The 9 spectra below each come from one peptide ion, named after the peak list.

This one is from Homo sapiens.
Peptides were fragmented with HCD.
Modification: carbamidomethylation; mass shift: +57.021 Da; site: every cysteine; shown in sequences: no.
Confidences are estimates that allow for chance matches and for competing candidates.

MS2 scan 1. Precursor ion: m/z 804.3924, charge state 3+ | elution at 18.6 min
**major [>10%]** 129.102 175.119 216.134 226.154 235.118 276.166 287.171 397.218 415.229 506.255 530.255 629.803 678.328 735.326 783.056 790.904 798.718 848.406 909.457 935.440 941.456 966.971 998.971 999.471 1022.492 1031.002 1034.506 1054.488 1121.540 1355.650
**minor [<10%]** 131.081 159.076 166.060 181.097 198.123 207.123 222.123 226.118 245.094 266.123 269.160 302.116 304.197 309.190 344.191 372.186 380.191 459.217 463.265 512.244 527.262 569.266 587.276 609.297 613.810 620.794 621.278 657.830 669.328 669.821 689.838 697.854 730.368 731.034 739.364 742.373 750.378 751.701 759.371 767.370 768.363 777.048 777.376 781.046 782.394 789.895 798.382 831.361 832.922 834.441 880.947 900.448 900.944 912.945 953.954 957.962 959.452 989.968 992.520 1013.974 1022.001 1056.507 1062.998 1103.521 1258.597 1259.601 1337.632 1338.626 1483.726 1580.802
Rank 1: ASKQDGPM(+15.99)PKPHSVSLNDTETR
Posterior probability: 0.99
Cleavages seen: 18 of 21
Fragment matches: {"a2": 131.081, "b2": 159.076, "y1": 175.119, "internal SK-H2O": 198.123, "internal PH-CO": 207.123, "internal SK": 216.134, "internal PK": 226.154, "internal PH": 235.118, "internal PM(+15.99)": 245.094, "b3-H2O": 269.160, "y2": 276.166, "b3": 287.171, "internal GPM(+15.99)": 302.116, "internal SKQ": 344.191, "internal KQD": 372.186, "b4-H2O": 397.218, "b4": 415.229, "y8-H2O^2": 459.217, "y4": 506.255, "b5-H2O": 512.244, "b5": 530.255, "b6-H2O": 569.266, "b6": 587.276, "y11-H2O^2": 620.794, "y5": 621.278, "y11^2": 629.803, "y12-H2O^2": 669.328, "y12-NH3^2": 669.821, "y12^2": 678.328, "y6": 735.326, "y13^2": 742.373, "y20^3": 751.701, "b8-CH4SO": 767.370, "p-CH4SO^3": 783.056, "y14^2": 790.904, "p-H2O^3": 798.382, "p-NH3^3": 798.718, "b8": 831.361, "y7": 848.406, "y16-CH4SO^2": 880.947, "y17-CH4SO^2": 909.457, "y16^2": 912.945, "y8": 935.440, "y17^2": 941.456, "y18-CH4SO^2": 966.971, "y18-H2O^2": 989.968, "y18^2": 998.971, "y18^2 isotope": 999.471, "y19-CH4SO^2": 1031.002, "y9": 1034.506, "y19-NH3^2": 1054.488, "b10": 1056.507, "y19^2": 1062.998, "y10-H2O": 1103.521, "y10": 1121.540, "y11": 1258.597, "y11 isotope": 1259.601, "y12-H2O": 1337.632, "y12-NH3": 1338.626, "y12": 1355.650, "y14": 1580.802}

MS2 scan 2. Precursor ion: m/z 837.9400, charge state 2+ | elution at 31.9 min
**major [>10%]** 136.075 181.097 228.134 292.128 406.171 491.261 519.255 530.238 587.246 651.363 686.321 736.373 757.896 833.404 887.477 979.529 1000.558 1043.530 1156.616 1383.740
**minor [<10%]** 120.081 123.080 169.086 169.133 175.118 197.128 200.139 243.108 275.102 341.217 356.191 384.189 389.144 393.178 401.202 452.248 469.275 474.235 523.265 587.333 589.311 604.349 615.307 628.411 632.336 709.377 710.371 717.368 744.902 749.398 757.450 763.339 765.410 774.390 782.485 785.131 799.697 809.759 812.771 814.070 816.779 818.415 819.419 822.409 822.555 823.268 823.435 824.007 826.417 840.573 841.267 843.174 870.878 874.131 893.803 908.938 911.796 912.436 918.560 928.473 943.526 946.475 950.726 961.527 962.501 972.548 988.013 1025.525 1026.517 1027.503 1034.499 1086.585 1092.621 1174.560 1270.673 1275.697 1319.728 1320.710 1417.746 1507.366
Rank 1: YQNLLPLFVGHNM(+15.99)L
Posterior probability: 0.99
Cleavages seen: 9 of 13
Fragment matches: {"imm. F": 120.081, "imm. Y": 136.075, "internal NL-CO": 200.139, "internal NL": 228.134, "internal QN": 243.108, "b2-NH3": 275.102, "b2": 292.128, "internal NLL": 341.217, "internal QNL": 356.191, "b3-NH3": 389.144, "y3": 393.178, "b3": 406.171, "internal QNLL": 469.275, "a4": 491.261, "b4": 519.255, "y4": 530.238, "b5-NH3": 615.307, "b5": 632.336, "internal PLFVGH": 651.363, "y6": 686.321, "y7": 833.404, "y8": 946.475, "y9-CH4SO": 979.529, "y9": 1043.530, "y10-CH4SO": 1092.621, "y10": 1156.616, "y12": 1383.740}

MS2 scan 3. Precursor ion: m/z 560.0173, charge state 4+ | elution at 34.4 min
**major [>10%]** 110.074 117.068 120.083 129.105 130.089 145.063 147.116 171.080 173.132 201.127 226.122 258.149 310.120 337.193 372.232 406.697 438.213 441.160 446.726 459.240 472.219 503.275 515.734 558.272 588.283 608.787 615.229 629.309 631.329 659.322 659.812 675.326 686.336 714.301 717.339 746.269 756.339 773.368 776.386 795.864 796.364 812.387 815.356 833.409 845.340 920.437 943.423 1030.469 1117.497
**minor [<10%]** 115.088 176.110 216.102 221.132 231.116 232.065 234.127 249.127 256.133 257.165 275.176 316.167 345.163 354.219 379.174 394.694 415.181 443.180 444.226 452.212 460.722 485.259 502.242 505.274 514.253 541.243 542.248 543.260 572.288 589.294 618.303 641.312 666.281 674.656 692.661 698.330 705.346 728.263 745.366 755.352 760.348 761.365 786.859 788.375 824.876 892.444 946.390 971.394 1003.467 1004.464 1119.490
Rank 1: (+43.01)-KMREANFTVSSMHGDMPQK
Posterior probability: 0.99
Cleavages seen: 12 of 18
Fragment matches: {"imm. H": 110.074, "imm. F": 120.083, "y1-H2O": 129.105, "y1-NH3": 130.089, "y1": 147.116, "internal TV-CO": 173.132, "internal TV": 201.127, "internal FT-CO": 221.132, "internal PQ": 226.122, "internal FT-H2O": 231.116, "internal FT": 249.127, "y2-H2O": 257.165, "y2-NH3": 258.149, "y2": 275.176, "internal HGD": 310.120, "y3-H2O": 354.219, "y3": 372.232, "y7^2": 406.697, "internal MHGD": 441.160, "internal SSMH": 443.180, "b7-NH3^2": 452.212, "y8^2": 472.219, "y4-H2O": 485.259, "b8-H2O^2": 502.242, "y4": 503.275, "y9^2": 515.734, "y11^2": 608.787, "y5": 618.303, "y12^2": 659.322, "y6": 675.326, "b13-NH3^2": 773.368, "y7": 812.387, "y8": 943.423, "b8-NH3": 1004.464, "y9": 1030.469, "y10": 1117.497}

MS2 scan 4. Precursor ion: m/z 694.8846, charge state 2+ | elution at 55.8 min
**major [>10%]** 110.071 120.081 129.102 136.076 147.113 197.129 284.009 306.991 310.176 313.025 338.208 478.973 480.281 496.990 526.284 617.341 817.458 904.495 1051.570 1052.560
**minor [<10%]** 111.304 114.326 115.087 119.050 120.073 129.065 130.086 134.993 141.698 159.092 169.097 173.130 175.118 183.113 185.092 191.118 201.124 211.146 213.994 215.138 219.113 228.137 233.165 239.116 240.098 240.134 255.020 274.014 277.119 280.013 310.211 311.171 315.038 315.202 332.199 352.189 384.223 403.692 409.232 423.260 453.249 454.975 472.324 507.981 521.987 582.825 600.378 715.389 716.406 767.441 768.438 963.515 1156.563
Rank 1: (-17.03)-QLIFSTVHGLYK
Posterior probability: 0.99
Cleavages seen: 10 of 11
Fragment matches: {"imm. H": 110.071, "imm. F": 120.081, "y1-H2O": 129.102, "y1-NH3": 130.086, "imm. Y": 136.076, "y1": 147.113, "internal TV-CO": 173.130, "internal TV-H2O": 183.113, "a2": 197.129, "internal TV": 201.124, "y2": 310.176, "a3": 310.211, "b3": 338.208, "y7^2": 409.232, "y3": 423.260, "y4": 480.281, "y9^2": 526.284, "y10^2": 582.825, "y5": 617.341, "y6": 716.406, "y7": 817.458, "y8": 904.495, "y9": 1051.570}

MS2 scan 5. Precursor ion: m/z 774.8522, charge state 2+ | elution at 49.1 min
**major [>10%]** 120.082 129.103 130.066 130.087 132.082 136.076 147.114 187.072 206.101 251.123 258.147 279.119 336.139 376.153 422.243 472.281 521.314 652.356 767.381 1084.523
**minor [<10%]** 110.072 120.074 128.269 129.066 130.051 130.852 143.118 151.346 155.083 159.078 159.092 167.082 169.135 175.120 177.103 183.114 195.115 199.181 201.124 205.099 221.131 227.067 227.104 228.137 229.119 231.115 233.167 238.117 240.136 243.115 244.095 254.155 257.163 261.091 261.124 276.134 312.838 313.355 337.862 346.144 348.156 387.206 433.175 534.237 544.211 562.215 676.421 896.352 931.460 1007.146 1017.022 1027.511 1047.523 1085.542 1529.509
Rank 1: MFGEGPYDMVFQK
Posterior probability: 0.99
Cleavages seen: 9 of 12
Fragment matches: {"imm. F": 120.082, "y1-H2O": 129.103, "y1-NH3": 130.087, "imm. Y": 136.076, "y1": 147.114, "internal GP": 155.083, "internal GE-CO": 159.078, "internal FG-CO": 177.103, "internal GE": 187.072, "internal FG": 205.099, "internal GEG": 244.095, "a2": 251.123, "y2-H2O": 257.163, "y2-NH3": 258.147, "internal PY": 261.124, "internal FQ": 276.134, "b2": 279.119, "b3": 336.139, "internal DMV": 346.144, "internal PYD": 376.153, "y3": 422.243, "internal GPYD": 433.175, "y4": 521.314, "y5": 652.356, "y6": 767.381, "y8": 1027.511, "y9": 1084.523}

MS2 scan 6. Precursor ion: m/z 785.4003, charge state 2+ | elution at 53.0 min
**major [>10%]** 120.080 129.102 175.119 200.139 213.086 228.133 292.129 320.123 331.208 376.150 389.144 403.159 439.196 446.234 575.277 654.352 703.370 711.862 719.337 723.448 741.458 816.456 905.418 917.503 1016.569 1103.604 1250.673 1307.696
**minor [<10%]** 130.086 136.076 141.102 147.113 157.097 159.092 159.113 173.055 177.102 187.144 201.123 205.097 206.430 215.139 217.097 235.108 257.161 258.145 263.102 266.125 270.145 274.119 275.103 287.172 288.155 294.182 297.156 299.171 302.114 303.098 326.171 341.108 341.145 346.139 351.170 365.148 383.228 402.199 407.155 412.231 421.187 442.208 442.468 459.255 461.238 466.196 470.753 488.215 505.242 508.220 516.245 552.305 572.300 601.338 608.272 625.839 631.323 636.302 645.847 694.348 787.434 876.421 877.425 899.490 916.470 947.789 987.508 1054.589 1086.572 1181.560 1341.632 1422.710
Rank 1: FN(+0.98)GFSVTLKEDGVR
Posterior probability: 0.99
Cleavages seen: 12 of 13
Fragment matches: {"imm. F": 120.080, "internal GV-CO": 129.102, "internal GV": 157.097, "internal N(+0.98)G": 173.055, "y1": 175.119, "internal GF-CO": 177.102, "internal TL-CO": 187.144, "internal VT": 201.123, "internal GF": 205.097, "internal TL": 215.139, "a2": 235.108, "y2-NH3": 257.161, "internal KE": 258.145, "b2": 263.102, "internal SVT-H2O": 270.145, "internal SVT": 288.155, "a3": 292.129, "b3-H2O": 302.114, "b3-NH3": 303.098, "b3": 320.123, "y3": 331.208, "internal N(+0.98)GFS": 407.155, "y4": 446.234, "y8^2": 459.255, "y10^2": 552.305, "y5": 575.277, "y11^2": 625.839, "y12^2": 654.352, "y6": 703.370, "y13^2": 711.862, "y7": 816.456, "y8-H2O": 899.490, "y8": 917.503, "y9": 1016.569, "y10-NH3": 1086.572, "y10": 1103.604, "y11": 1250.673, "y12": 1307.696, "y13": 1422.710}

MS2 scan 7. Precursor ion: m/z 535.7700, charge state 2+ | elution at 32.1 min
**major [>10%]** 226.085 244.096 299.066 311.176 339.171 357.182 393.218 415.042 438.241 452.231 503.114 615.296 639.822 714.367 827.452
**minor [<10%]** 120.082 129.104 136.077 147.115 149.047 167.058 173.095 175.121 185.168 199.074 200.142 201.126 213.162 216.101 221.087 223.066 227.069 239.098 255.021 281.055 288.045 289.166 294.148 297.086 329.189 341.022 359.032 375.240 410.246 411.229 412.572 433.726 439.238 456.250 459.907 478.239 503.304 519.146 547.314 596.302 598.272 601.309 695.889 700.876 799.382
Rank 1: ENLVYYNR
Posterior probability: 0.99
Cleavages seen: 6 of 7
Fragment matches: {"imm. Y": 136.077, "y1": 175.121, "internal LV-CO": 185.168, "internal LV": 213.162, "a2": 216.101, "b2-H2O": 226.085, "b2-NH3": 227.069, "b2": 244.096, "y2": 289.166, "a3": 329.189, "b3-H2O": 339.171, "b3": 357.182, "b4-H2O": 438.241, "y3": 452.231, "b4": 456.250, "y4-NH3": 598.272, "b5-H2O": 601.309, "y4": 615.296, "y5": 714.367, "y6": 827.452}

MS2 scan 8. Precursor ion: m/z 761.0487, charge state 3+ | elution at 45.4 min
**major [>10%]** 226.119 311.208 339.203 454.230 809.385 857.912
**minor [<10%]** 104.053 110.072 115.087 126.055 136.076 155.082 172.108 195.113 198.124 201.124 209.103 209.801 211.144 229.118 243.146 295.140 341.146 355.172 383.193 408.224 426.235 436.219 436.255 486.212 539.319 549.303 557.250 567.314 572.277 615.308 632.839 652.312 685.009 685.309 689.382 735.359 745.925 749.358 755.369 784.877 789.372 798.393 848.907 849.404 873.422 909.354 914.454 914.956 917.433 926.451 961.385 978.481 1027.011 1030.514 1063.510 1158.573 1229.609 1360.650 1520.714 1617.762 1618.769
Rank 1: DLPGAIPPPMSAAHQLQAMHAQ
Posterior probability: 0.99
Cleavages seen: 14 of 21
Fragment matches: {"imm. M": 104.053, "imm. H": 110.072, "internal PG": 155.082, "internal PP": 195.113, "a2": 201.124, "internal AH": 209.103, "internal LP": 211.144, "internal PGA": 226.119, "b2": 229.118, "internal LPGA": 339.203, "y3": 355.172, "b4": 383.193, "a5": 426.235, "b5-H2O": 436.219, "internal PGAIP": 436.255, "b5": 454.230, "y4": 486.212, "a6": 539.319, "b6-H2O": 549.303, "y5": 557.250, "b6": 567.314, "y20^3": 685.009, "y6": 685.309, "p-NH3^3": 755.369, "y7": 798.393, "y15^2": 809.385, "y16-H2O^2": 848.907, "y16-NH3^2": 849.404, "y16^2": 857.912, "y17^2": 914.454, "y17^2 isotope": 914.956, "y8": 926.451, "y19^2": 978.481, "y20^2": 1027.011, "y9": 1063.510, "y14": 1520.714, "y15": 1617.762, "y15 isotope": 1618.769}

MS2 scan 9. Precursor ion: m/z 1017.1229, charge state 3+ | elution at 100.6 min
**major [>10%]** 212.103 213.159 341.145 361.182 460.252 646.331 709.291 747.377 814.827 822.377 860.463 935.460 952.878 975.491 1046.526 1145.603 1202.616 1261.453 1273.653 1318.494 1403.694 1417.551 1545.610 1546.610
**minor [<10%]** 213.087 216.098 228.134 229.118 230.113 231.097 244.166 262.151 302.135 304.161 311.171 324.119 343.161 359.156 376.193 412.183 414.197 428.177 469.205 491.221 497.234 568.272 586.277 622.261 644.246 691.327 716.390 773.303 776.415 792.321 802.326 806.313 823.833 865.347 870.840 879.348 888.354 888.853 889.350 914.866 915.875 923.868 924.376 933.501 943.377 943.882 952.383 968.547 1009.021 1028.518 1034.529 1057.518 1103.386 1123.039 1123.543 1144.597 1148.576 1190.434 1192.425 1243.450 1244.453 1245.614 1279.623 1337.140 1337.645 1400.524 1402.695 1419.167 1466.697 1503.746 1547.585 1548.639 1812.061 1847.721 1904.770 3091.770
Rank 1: PCAAPNEGFCSAGVQTEAGVADLTWVGER
Posterior probability: 0.90
Cleavages seen: 13 of 28
Fragment matches: {"internal PN": 212.103, "internal TE-H2O": 213.087, "internal SAG": 216.098, "internal VQ": 228.134, "internal DL": 229.118, "internal QT": 230.113, "internal TE": 231.097, "internal TEA": 302.135, "y2": 304.161, "internal PNE": 341.145, "internal GVAD": 343.161, "internal QTE": 359.156, "y3": 361.182, "internal APNE": 412.183, "y4": 460.252, "y5": 646.331, "y6": 747.377, "y7": 860.463, "y8": 975.491, "y9-H2O": 1028.518, "y9": 1046.526, "y10": 1145.603, "y11": 1202.616, "y12": 1273.653, "y13": 1402.695, "y13 isotope": 1403.694, "y14": 1503.746}